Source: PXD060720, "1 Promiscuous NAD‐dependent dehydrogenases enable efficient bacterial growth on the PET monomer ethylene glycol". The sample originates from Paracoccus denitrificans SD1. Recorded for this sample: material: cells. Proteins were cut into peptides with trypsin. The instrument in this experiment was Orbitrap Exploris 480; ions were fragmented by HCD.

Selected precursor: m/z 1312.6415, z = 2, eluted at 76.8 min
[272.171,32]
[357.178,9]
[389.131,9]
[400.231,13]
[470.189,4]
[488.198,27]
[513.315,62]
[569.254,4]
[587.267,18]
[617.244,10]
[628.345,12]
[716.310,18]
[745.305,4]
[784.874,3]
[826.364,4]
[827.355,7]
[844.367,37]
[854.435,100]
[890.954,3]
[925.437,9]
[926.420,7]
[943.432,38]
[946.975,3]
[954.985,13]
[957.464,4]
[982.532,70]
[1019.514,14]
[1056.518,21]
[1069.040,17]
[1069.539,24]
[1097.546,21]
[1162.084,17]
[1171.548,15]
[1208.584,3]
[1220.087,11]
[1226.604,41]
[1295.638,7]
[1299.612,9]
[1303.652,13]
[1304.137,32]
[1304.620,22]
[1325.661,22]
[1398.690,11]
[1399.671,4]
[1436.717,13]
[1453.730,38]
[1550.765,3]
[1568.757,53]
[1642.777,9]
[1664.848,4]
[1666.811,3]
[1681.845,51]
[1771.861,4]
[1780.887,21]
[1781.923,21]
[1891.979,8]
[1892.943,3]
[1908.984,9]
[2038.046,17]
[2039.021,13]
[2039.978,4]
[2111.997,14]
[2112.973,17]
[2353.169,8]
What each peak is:
272.171  y2 +PR
400.231  y3 +Q
513.315  y4 +L
628.345  y5 +D
854.435  y7 +PE
982.532  y8 +K
1097.546  y9 +D
1226.604  y10 +E
1325.661  y11 +V
1453.730  y12 +Q
1568.757  y13 +D
784.874  y13(2+)
1681.845  y14 +I
1780.887  y15 +V
890.954  y15(2+)
1908.984  y16 +Q
954.985  y16(2+)
2038.046  y17 +E
1019.514  y17(2+)
1069.040  y18(2+) +V
1162.084  y20(2+) +AD
488.198  b5
587.267  b6 +V
716.310  b7 +E
844.367  b8 +Q
943.432  b9 +V
1056.518  b10 +I
1171.548  b11 +D
1299.612  b12 +Q
1398.690  b13 +V
1642.777  b15 +ED
2111.997  b19
1208.584  y10-18
1436.717  y12-17
1550.765  y13-18
470.189  b5-18
569.254  b6-18
826.364  b8-18
827.355  b8-17
925.437  b9-18
926.420  b9-17
1303.652  parent-18(2+)
1304.137  parent-17(2+)
357.178  internal-VEQ
389.131  internal-SDAD
1069.539  y18(2+) M+1
Sequence: VSDADVEQVIDQVEDKPEDLQPR [firm, 99%]
Modifications: none
Elemental formula: C110H178N30O44
Calculated mass: 2623.2613 Da
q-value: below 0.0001
From protein: Translation initiation factor IF-2 (infB, A1B587)
Species: Paracoccus denitrificans
Measured neutral mass: 2623.268 Da
Residues whose order the peaks leave open: V1-D3, A4-D5, P17-E18, P22-R23